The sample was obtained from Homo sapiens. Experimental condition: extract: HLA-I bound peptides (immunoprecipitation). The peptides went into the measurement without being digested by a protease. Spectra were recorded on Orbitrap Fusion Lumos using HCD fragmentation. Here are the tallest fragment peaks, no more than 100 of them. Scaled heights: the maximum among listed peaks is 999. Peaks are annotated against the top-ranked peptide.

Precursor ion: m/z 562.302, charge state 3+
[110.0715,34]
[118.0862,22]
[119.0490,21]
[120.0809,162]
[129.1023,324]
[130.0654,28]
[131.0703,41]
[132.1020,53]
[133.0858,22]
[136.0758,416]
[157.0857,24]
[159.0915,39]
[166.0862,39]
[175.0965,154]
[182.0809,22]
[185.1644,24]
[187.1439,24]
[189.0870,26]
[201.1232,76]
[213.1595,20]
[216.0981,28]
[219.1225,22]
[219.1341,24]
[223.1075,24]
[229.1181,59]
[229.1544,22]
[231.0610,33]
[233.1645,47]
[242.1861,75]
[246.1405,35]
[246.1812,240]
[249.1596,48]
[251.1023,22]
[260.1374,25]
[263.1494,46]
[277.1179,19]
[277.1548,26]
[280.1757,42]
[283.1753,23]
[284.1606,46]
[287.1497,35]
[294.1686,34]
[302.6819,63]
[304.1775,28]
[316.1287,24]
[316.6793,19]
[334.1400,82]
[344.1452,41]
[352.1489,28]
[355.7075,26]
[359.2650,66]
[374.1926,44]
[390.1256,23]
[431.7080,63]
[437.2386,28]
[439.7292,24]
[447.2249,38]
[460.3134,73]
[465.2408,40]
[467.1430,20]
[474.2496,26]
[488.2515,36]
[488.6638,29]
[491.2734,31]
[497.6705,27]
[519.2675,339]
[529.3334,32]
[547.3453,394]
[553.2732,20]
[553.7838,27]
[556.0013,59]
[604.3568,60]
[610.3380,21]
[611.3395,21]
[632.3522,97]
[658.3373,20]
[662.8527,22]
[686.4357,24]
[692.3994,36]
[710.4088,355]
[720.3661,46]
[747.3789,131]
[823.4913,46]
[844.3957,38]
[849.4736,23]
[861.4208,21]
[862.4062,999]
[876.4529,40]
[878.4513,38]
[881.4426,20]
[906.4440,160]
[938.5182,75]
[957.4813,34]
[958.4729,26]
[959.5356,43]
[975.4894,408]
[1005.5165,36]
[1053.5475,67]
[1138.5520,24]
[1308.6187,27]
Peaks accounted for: 118.09: y1 | 120.08: F immonium | 136.08: Y immonium | 189.09: int(ST) | 201.12: int(ID-CO) | 216.10: int(SQ) | 223.11: int(YS-CO) | 229.12: int(ID) | 229.15: y2-NH3 | 231.06: int(DD) | 242.19: int(IK) | 246.18: y2 | 249.16: int(LY-CO) | 251.10: int(YS) | 260.14: b4++ | 277.15: int(LY) | 287.15: b2-NH3 | 304.18: b2 | 316.68: b5++ | 334.14: int(YST-H2O) | 344.15: int(IDD) | 352.15: int(YST) | 355.71: y6++ | 359.27: y3 | 374.19: b6++ | 431.71: b7++ | 460.31: y4 | 488.25: b8++ | 491.27: a4 | 519.27: b4 | 529.33: y5-H2O | 547.35: y5 | 604.36: a5 | 632.35: b5 | 692.40: y6-H2O | 710.41: y6 | 720.37: b12++ | 747.38: b6 | 823.49: y7 | 844.40: b7-H2O | 862.41: b7 | 938.52: y8 | 957.48: b8-H2O | 975.49: b8 | 1053.55: y9 | 1138.55: b9 | 1308.62: b11-H2O
Proposed peptide: FRSQIDDLYSTIKV
Conf.: 0.99
Competing matches: none found
PTMs: none | Elemental formula: C76H121N19O24 | Bond coverage: 11 of 13 | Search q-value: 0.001 | Protein match: Long-chain-fatty-acid--CoA ligase 1 (ACSL1, P33121) | Organism: Homo sapiens | Neutral mass: 1683.884 Da